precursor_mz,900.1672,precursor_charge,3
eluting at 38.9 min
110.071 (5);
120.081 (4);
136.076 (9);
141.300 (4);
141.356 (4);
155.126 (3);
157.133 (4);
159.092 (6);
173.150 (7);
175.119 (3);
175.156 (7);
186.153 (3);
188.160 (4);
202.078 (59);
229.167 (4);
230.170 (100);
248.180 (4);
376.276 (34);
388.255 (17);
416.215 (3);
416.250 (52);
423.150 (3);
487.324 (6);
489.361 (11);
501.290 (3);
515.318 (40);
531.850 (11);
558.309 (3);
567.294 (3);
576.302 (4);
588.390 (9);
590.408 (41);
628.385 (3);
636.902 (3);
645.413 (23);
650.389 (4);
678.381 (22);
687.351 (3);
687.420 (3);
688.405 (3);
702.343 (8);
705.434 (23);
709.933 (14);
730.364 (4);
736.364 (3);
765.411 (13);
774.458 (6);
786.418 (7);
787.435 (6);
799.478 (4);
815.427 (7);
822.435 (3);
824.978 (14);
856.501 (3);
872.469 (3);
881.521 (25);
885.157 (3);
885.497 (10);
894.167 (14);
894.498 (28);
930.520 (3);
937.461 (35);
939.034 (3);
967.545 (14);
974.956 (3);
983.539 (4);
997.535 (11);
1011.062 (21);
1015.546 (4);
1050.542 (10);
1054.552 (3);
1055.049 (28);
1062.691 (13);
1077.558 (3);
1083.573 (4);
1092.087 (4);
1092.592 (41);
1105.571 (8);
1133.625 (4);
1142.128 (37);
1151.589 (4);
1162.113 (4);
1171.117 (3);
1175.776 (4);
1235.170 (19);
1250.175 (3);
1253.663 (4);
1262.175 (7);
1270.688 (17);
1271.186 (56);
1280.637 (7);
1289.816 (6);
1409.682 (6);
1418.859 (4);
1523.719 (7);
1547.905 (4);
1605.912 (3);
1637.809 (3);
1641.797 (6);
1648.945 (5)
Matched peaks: 376.276 [y_1 +K[+229.1629]], 489.361 [y_2 +L], 590.408 [y_3 +T], 705.434 [y_4 +D], 1062.691 [y_5 +K[+229.1629]], 531.850 [y_5^2], 1175.776 [y_6 +I], 588.390 [y_6^2], 1289.816 [y_7 +N], 645.413 [y_7^2], 1418.859 [y_8 +E], 709.933 [y_8^2], 1547.905 [y_9 +E], 774.458 [y_9^2], 1648.945 [y_10 +T], 824.978 [y_10^2], 881.521 [y_11^2 +I], 939.034 [y_12^2 +D], 967.545 [y_13^2 +G], 1011.062 [y_14^2 +S], 1092.592 [y_15^2 +Y], 1142.128 [y_16^2 +V], 416.250 [b_1 +[+229.1629]-W], 515.318 [b_2 +V], 678.381 [b_3 +Y], 765.411 [b_4 +S], 822.435 [b_5 +G], 937.461 [b_6 +D], 1050.542 [b_7 +I], 1151.589 [b_8 +T], 1280.637 [b_9 +E], 1409.682 [b_10 +E], 1523.719 [b_11 +N], 997.535 [b_13^2 +IK[+229.1629]], 1055.049 [b_14^2 +D], 1105.571 [b_15^2 +T], 1162.113 [b_16^2 +L], 687.420 [y_4-H2O], 688.405 [y_4-NH3], 636.902 [y_7-NH3^2], 930.520 [y_12-NH3^2], 388.255 [a_1], 487.324 [a_2], 650.389 [a_3], 894.167 [parent-H2O^3], 894.498 [parent-NH3^3], 423.150 [internal YSGD], 136.076 [Imm-Y], 159.092 [Imm-W], 230.170 [whole tag]
Potential peptides:
  [+229.1629]-WVYSGDITEENIK[+229.1629]DTLK[+229.1629]: 0.99
Modified residues: a TMT 6/10/11-plex tag on the N-terminus, a TMT 6/10/11-plex tag on K13 and a TMT 6/10/11-plex tag on K17; Formula: C114[13C]12H199N24[15N]3O37; Explained intensity: 70%; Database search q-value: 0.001; From protein: CTP synthase (pyrG, A0A1Z3W4R2); Residues whose order the peaks leave open: none

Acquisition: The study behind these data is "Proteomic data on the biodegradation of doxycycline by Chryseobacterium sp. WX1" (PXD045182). The sample derives from Chryseobacterium sp. P567. Recorded for this sample: strain: WX1; material: cells; time: 24 h; medium: doxycycline degradation medium. Protein cleavage by trypsin. The measurements used Orbitrap Exploris 480 as the mass spectrometer and HCD for fragmentation.